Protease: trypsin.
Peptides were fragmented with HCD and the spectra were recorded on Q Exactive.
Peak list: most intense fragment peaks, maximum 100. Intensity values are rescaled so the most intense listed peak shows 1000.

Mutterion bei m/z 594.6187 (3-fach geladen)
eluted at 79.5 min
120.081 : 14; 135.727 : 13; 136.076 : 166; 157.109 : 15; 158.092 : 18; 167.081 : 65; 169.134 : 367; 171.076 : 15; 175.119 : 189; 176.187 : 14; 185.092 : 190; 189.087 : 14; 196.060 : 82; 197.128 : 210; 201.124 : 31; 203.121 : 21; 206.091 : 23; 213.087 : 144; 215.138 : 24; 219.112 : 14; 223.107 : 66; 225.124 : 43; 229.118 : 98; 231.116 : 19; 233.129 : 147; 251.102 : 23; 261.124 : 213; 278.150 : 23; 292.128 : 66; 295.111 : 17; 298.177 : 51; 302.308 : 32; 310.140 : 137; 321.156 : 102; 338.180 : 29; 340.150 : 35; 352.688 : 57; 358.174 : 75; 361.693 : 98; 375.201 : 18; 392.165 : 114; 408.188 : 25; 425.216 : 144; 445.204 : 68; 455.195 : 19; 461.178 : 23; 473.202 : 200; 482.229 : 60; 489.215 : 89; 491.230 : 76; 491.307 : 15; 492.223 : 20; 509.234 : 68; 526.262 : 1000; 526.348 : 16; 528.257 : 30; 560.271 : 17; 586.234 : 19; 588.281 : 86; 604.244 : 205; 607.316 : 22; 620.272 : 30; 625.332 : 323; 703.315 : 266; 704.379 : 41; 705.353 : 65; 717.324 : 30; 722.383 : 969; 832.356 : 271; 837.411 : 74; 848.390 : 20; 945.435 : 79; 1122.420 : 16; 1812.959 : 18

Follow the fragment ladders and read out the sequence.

Since the precursor at m/z 594.6187 has charge 3+, its neutral mass is 1780.834 Da.

y series, reading in from the C-terminus, initial value water plus a proton (19.018):
y1 175.119: +156.101 = R
y2 338.180: +163.061 = Y
y3 425.216: +87.036 = S
y4 526.262: +101.046 = T
y5 625.332: +99.070 = V
y6 722.383: +97.051 = P
y7 837.411: +115.028 = D
From the final y ion to the full peptide (MH+): 944.43 = an open gap

The b ions, taken from the N-terminus, build up from a proton (1.007):
b2 213.087: +212.080 = a gap that may be D + P (this step gives no order)
b3 310.140: +97.053 = P
b4 473.202: +163.062 = Y
b5 604.244: +131.042 = M
b6 703.315: +99.071 = V
b7 832.356: +129.041 = E
b8 945.435: +113.079 = L/I

Sequence with mass gaps: (212.080 Da)PYMVELDPVTSYR. L is written for L/I.

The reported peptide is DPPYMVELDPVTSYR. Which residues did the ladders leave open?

DP accounts for the 212.080 gap (calc. 212.080).
Whole peptide: calculated 1780.834 Da, measured 1780.834.

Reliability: confident
Peak identities: y1 (175.119), y2 (338.180), y3 (425.216), y4 (526.262), y5 (625.332), y6 (722.383), y6++ (361.693), y7 (837.411), b2 (213.087), b3 (310.140), b4 (473.202), b5 (604.244), b6 (703.315), b7 (832.356), b8 (945.435), y1-H2O (157.109), y1-NH3 (158.092), y2-NH3 (321.156), y3-NH3 (408.188), y4-NH3 (509.234), y5-H2O (607.316), y6-H2O (704.379), y6-NH3 (705.353), y6-H2O++ (352.688), b3-H2O (292.128), b4-H2O (455.195), b5-H2O (586.234), a2 (185.092), internal PV-CO (169.134), internal TS-H2O (171.076), internal TS (189.087), internal PV (197.128), internal VT (201.124), internal MV-CO (203.121), internal SY-CO (223.107), internal VE (229.118), internal MV (231.116), internal PY-CO (233.129), internal SY (251.102), internal PY (261.124), internal YM (295.111), internal PVT (298.177), internal PPY (358.174), internal PYM (392.165), internal PPYM (489.215), internal PYMV (491.230), internal PYMVE (620.272), internal PPYMVE (717.324), imm Y (136.076)